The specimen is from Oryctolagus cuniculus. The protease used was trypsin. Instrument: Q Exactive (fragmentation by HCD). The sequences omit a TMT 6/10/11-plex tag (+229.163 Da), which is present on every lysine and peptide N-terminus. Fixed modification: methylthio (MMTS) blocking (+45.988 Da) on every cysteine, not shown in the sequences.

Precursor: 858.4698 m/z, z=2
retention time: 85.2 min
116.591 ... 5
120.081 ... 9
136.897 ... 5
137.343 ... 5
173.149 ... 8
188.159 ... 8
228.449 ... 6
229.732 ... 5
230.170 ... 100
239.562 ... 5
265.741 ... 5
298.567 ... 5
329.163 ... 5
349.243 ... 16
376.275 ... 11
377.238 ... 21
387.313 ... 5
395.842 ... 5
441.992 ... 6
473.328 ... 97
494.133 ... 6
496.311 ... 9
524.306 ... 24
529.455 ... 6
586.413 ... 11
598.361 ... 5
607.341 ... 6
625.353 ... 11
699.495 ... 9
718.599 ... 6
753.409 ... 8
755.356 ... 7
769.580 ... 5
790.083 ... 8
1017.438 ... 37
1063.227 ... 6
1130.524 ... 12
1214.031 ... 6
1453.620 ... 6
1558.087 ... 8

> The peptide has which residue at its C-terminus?
Lysine, K.

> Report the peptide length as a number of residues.
Peptide length = 10 residues.

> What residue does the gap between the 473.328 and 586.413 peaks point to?
The gap comes to 113.085. The residue that fits is leucine or isoleucine (L/I), residue mass 113.084.

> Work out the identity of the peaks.
120.081: immonium F, 230.170: whole tag, 349.243: a1, 376.275: y1, 377.238: b1, 473.328: y2, 494.133: TQCD internal, 496.311: a2, 524.306: b2, 586.413: y3, 607.341: b3-H2O, 625.353: b3, 699.495: y4, 753.409: b4, 1017.438: b6, 1130.524: b7

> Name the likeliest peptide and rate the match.
FFTQCDILPK [0.99]

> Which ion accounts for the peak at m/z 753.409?
Assignment for m/z 753.409: b4, i.e. the first 4 residues (FFTQ), charge 1+.

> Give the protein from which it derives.
Cullin-5 (CUL5, Q29425), residues 100 to 109.

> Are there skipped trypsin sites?
There are none.